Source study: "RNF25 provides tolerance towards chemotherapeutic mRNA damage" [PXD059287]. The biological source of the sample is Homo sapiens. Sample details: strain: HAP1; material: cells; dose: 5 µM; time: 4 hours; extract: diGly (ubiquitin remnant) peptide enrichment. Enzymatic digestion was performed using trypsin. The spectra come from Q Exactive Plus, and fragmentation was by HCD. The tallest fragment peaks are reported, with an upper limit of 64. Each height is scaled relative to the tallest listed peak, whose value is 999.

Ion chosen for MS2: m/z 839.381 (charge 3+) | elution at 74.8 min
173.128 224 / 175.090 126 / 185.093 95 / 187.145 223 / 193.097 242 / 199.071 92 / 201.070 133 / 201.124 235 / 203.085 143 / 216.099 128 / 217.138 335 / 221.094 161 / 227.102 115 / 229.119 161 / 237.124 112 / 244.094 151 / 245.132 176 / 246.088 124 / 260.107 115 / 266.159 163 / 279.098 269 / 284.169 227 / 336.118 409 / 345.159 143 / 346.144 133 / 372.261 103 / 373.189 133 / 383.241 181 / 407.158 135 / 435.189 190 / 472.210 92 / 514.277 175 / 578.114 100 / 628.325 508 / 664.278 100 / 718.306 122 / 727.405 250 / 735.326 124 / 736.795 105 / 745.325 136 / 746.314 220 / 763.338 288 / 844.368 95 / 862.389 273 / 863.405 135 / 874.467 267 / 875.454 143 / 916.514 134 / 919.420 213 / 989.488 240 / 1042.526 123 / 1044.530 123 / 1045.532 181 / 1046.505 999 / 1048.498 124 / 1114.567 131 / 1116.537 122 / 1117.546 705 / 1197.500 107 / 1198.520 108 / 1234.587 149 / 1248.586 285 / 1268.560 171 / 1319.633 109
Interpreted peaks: {"284.17": "y2 +EK[Label:13C(6)15N(2)]", "383.24": "y3 +V", "514.28": "y4 +M", "628.33": "y5 +N", "874.47": "y7 +FV", "989.49": "y8 +D", "1046.51": "y9 +G", "1117.55": "y10 +A", "1248.59": "y11 +M", "1319.63": "y12 +A", "245.13": "b2 +IM", "373.19": "b3 +Q", "763.34": "b7", "862.39": "b8 +V", "919.42": "b9 +G", "1197.50": "b11 +YD", "1268.56": "b12 +A", "266.16": "y2-H2O", "745.33": "b7-H2O", "746.31": "b7-NH3", "217.14": "a2", "175.09": "internal AM-CO", "193.10": "internal GY-CO", "201.12": "internal EV-CO", "203.09": "internal AM", "216.10": "internal QS", "221.09": "internal GY", "229.12": "internal EV", "244.09": "internal AGD", "260.11": "internal MQ", "279.10": "internal YD", "336.12": "internal GYD", "345.16": "internal VNM", "407.16": "internal GYDA", "435.19": "internal VGYD"}
Putative peptide: IMQSSSEVGYDAMAGDFVNMVEK[Label:13C(6)15N(2)] - near certain, 99%
PTMs: a heavy SILAC label on K23 | Formula: C100[13C]6H166N24[15N]2O38S3 | Cleavages seen: 15 of 22 | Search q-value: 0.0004 | Protein match: 60 kDa heat shock protein, mitochondrial (HSPD1, P10809) | Location: 494-516